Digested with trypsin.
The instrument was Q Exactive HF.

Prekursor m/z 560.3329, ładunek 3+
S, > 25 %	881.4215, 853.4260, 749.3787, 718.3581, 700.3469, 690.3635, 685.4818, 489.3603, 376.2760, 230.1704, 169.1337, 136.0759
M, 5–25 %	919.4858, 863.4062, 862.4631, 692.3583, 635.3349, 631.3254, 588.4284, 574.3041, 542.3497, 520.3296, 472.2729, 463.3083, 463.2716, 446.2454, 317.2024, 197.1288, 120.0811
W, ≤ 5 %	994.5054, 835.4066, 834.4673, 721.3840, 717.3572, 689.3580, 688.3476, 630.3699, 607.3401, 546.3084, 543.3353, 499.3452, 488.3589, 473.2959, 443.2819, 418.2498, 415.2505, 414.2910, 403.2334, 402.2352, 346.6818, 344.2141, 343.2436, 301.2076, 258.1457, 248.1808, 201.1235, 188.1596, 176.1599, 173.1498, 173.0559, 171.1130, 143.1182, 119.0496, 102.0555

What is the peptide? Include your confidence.
(tmt)-SEQGSYLPVLK(tmt) (prob. 0.99)

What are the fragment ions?
102.0555: imm E
136.0759: imm Y
169.1337: int. PV-CO
197.1288: int. PV
230.1704: whole tag
317.2024: b1
343.2436: y4²⁺
376.2760: y1
418.2498: a2
446.2454: b2
489.3603: y2
546.3084: a3
574.3041: b3
588.4284: y3
631.3254: b4
685.4818: y4
690.3635: a5
700.3469: b5-H2O
718.3581: b5
853.4260: a6
863.4062: b6-H2O
881.4215: b6
994.5054: b7

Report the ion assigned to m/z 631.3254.
You are looking at b4 at m/z 631.3254, which corresponds to the first 4 residues (SEQG), charge 1+.

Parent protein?
Uncharacterized protein C4orf54 homolog (E0CYV9), residues 1203 to 1213.

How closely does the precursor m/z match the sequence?
The error is +3.7 ppm, given a calculated m/z of 560.3308.

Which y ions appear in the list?
y1, y2, y3 and y4.